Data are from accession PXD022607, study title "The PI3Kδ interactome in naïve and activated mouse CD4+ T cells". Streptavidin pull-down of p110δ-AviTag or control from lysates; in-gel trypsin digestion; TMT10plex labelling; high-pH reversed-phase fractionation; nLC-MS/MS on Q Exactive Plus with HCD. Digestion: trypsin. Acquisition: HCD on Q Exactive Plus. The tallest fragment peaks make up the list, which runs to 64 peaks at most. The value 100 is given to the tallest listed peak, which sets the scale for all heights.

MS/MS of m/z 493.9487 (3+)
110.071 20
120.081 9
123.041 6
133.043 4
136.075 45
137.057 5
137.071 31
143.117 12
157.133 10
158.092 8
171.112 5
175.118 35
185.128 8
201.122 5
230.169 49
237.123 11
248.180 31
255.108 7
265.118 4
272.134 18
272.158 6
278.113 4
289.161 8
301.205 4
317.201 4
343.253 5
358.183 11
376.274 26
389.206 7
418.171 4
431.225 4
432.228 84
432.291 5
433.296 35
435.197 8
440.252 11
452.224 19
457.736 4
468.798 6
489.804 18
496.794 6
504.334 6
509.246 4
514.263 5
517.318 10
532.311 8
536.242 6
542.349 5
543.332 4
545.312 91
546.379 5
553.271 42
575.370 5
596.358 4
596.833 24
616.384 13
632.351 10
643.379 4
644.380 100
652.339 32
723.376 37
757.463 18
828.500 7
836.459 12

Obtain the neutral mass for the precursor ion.
Subtract 1.00728 from the m/z and multiply the result by 3: 1478.824 Da.

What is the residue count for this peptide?
Its length is 11 residues.

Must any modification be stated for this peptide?
Yes, the peptide carries a TMT 6/10/11-plex tag on the N-terminus.

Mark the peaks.
175.12 y1, 289.16 y2, 452.22 y3, 553.27 y4, 652.34 y5, 723.38 y6, 836.46 y7, 317.20 b1, 432.23 b2, 545.31 b3, 644.38 b4, 757.46 b5, 828.50 b6, 158.09 y1-NH3, 272.13 y2-NH3, 435.20 y3-NH3, 536.24 y4-NH3, 517.32 a3, 616.38 a4, 143.12 internal-AV-CO, 157.13 internal-IA-CO, 171.11 internal-AV, 185.13 internal-IA, 201.12 internal-VT, 237.12 internal-TY-CO, 265.12 internal-TY, 272.16 internal-AVT, 278.11 internal-YN, 136.08 Imm-Y, 230.17 cleaved tag

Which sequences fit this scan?
[TMT6plex]-SDIVIAVTYNR
Confidence: very high
Not ruled out: none found

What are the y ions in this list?
y1, y2, y3, y4, y5, y6 and y7.

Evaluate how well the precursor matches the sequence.
Compared with the calculated m/z (493.9505), the error amounts to -3.6 ppm.

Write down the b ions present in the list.
b1, b2, b3, b4, b5 and b6.